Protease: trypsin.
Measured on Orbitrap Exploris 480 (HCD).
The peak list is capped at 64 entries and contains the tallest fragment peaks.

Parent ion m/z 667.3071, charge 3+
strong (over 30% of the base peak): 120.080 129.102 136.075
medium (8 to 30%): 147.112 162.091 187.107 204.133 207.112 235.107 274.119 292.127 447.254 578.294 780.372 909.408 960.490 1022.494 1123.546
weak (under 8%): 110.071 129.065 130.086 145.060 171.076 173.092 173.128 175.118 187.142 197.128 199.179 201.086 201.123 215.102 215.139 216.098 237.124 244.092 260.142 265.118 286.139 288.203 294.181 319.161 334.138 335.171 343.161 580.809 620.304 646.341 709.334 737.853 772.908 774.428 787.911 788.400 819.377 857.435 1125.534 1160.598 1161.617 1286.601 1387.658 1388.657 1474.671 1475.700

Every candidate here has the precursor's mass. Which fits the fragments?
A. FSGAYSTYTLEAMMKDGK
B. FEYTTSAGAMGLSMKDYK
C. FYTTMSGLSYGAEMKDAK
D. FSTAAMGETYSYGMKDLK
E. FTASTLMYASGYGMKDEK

A.

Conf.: secure, 99%
Fragment assignments: imm F at 120.080, GA internal at 129.065, y1-H2O at 129.102, y1-NH3 at 130.086, imm Y at 136.075, SG internal at 145.060, y1 at 147.112, EA-CO internal at 173.092, y2-NH3 at 187.107, TL-CO internal at 187.142, TL-H2O internal at 197.128, EA internal at 201.086, y2 at 204.133, a2 at 207.112, TL internal at 215.139, SGA internal at 216.098, b2 at 235.107, TY-CO internal at 237.124, MK internal at 260.142, TY internal at 265.118, b3-H2O at 274.119, b3 at 292.127, y3 at 319.161, y4 at 447.254, y5 at 578.294, y6 at 709.334, y13 2+ at 737.853, y7 at 780.372, y14 2+ at 819.377, y8 at 909.408, y9 at 1022.494, y10 at 1123.546, y11 at 1286.601, y12 at 1387.658, y12 M+1 at 1388.657, y13 at 1474.671